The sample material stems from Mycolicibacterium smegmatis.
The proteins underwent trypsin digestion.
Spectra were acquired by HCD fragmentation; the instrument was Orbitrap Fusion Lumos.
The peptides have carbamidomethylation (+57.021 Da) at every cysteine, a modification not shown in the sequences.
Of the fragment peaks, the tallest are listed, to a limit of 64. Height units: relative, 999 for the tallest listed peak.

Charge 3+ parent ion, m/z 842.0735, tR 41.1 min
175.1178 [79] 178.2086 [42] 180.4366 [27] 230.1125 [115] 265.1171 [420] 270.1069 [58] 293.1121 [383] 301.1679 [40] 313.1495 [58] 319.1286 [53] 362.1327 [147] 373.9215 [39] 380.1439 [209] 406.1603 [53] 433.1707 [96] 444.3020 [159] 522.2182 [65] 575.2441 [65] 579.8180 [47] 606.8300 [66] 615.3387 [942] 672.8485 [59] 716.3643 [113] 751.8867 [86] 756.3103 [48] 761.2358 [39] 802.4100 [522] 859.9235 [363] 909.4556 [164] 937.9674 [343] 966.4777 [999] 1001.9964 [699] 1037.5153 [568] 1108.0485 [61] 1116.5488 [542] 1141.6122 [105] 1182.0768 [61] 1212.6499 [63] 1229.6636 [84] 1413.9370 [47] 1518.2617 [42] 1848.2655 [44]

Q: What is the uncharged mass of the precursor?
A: 2523.199 Da, calculated as (m/z − 1.00728) × 3.

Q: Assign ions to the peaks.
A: {"y1 +R": 175.12, "y3 +LR": 444.30, "y10(2+)": 579.82, "y11 +A": 1229.66, "y11(2+)": 615.34, "y12(2+) +D": 672.85, "y13(2+) +S": 716.36, "y14(2+) +A": 751.89, "y15(2+) +T": 802.41, "y16(2+) +D": 859.92, "y17(2+) +V": 909.46, "y18(2+) +G": 937.97, "y19(2+) +G": 966.48, "y20(2+) +A": 1002.00, "y21(2+) +A": 1037.52, "y23(2+) +SA": 1116.55, "b2 +YE": 293.11, "b3 +S": 380.14, "b5 +AA": 522.22, "y10-17": 1141.61, "y11-17": 1212.65, "y11-17(2+)": 606.83, "b3-18": 362.13, "b4-18": 433.17, "b6-18": 575.24, "a2": 265.12, "SAA internal": 230.11}

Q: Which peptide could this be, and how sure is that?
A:
1. YESAAAGGVDTASDAPIAFGNDLRR (confidence 99%)